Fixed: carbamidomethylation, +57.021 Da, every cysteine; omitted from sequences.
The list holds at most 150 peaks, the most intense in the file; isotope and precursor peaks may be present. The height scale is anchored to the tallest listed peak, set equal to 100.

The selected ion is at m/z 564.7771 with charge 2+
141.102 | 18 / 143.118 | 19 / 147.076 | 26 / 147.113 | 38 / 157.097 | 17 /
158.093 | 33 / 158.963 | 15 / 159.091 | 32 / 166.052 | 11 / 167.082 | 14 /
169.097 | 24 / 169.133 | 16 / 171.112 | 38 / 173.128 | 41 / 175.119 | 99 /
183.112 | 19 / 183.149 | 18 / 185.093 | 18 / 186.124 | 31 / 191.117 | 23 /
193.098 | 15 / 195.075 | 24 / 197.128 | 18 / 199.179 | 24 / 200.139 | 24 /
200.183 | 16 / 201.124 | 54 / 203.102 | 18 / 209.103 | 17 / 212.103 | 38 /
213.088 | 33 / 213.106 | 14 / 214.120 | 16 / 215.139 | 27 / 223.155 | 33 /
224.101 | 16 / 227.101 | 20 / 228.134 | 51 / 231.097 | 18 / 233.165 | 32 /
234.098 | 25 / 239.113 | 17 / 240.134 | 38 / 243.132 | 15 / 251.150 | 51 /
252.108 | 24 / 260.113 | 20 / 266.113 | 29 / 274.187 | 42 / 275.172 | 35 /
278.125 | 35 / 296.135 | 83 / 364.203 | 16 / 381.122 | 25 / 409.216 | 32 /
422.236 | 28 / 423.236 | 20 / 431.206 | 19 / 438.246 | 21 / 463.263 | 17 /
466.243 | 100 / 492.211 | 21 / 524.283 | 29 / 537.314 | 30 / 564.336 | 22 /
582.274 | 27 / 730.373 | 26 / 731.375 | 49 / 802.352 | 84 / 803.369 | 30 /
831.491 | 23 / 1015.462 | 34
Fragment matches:
147.113  y1 +K
275.172  y3 +GA
422.236  y4 +F
582.274  y5 +C
802.352  y7 +GY
1015.462  y10 +GGV
171.112  b2 +IG
228.134  b3 +G
201.124  y2-NH3
143.118  a2
200.139  a3
381.122  int(GYC)
Candidate: IGGVGYCFGAK
How sure: firm
Alternative assignments: none found
Formula: C51H77N13O14S
Share of listed intensity explained: 22%
Protein's organism: Madurella mycetomatis
Order taken from the database: G5-Y6, G9-A10

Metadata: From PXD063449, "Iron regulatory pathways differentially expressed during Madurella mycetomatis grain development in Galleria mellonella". Taxon: Madurella mycetomatis. Sample details: strain: MM55; material: mycelia; treatment: iron limitation; time: 7 days; medium: iron-deplete yeast nitrogen base with glucose and glutamine, pH 6.5; extract: SDS lysate, FASP tryptic digest. Cleaved with trypsin. The measurements used Q Exactive as the mass spectrometer and HCD for fragmentation.